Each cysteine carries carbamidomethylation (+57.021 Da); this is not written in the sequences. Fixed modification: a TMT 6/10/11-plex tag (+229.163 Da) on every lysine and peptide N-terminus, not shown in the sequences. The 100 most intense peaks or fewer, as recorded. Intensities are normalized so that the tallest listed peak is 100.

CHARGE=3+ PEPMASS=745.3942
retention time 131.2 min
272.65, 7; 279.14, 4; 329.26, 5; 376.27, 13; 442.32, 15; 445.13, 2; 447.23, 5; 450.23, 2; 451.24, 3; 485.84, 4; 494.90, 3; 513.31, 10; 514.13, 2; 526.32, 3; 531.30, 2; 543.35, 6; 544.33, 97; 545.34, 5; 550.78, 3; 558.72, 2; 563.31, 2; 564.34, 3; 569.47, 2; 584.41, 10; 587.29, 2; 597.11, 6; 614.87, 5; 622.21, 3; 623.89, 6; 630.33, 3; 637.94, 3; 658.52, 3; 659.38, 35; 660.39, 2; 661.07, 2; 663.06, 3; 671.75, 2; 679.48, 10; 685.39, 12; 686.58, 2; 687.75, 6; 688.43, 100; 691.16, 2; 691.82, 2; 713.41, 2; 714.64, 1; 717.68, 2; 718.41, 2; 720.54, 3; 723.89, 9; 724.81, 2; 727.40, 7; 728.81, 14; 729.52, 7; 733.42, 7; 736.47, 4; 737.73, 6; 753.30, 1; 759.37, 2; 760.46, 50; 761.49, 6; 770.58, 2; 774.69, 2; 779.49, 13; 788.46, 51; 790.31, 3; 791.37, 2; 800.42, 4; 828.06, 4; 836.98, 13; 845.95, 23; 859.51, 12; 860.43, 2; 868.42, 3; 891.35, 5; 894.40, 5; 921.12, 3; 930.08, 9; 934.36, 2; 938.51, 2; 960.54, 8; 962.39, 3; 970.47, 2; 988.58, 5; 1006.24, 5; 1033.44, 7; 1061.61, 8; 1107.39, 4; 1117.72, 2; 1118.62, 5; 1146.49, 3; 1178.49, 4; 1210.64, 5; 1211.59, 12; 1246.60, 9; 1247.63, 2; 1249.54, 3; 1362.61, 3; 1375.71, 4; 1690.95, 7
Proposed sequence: VIAATDCTGQEVTDPAK
Assignment confidence: secure, 99%
Competing matches: n/a
Molecular formula: C89[13C]8H162N22[15N]2O33S
Precursor error: -2.6 ppm
Intensity explained: 75%
Protein: Alpha-2-HS-glycoprotein (Ahsg, P24090)
Protein positions: 202-218
Specificity: one end was not made by the enzyme
Order taken from the database: none
Annotated peaks:
- 376.27: y1
- 447.23: y2
- 544.33: y3
- 272.65: y3++
- 659.38: y4
- 760.46: y5
- 859.51: y6
- 988.58: y7
- 494.90: y7++
- 637.94: y10++
- 329.26: b1
- 442.32: b2
- 513.31: b3
- 584.41: b4
- 685.39: b5
- 800.42: b6
- 960.54: b7
- 1061.61: b8
- 1118.62: b9
- 1246.60: b10
- 623.89: b10++
- 1375.71: b11
- 688.43: b11++
- 788.46: b13++
- 1690.95: b14
- 845.95: b14++
- 894.40: b15++
- 930.08: b16++
- 526.32: y3-H2O
- 614.87: b10-H2O++
- 679.48: b11-H2O++
- 728.81: b12-H2O++
- 779.49: b13-H2O++
- 836.98: b14-H2O++
- 514.13: b3 13C
- 545.34: y3 13C
- 660.39: y4 13C
- 686.58: b5 13C
- 761.49: y5 13C
- 860.43: y6 13C
- 1247.63: b10 13C

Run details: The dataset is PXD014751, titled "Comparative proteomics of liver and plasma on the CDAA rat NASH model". Taxon: Rattus norvegicus. The proteins had been digested by trypsin. Peptides were fragmented with CID and the spectra were recorded on Orbitrap Fusion Lumos. Fragments were measured at unit resolution, so match them within 0.5 m/z.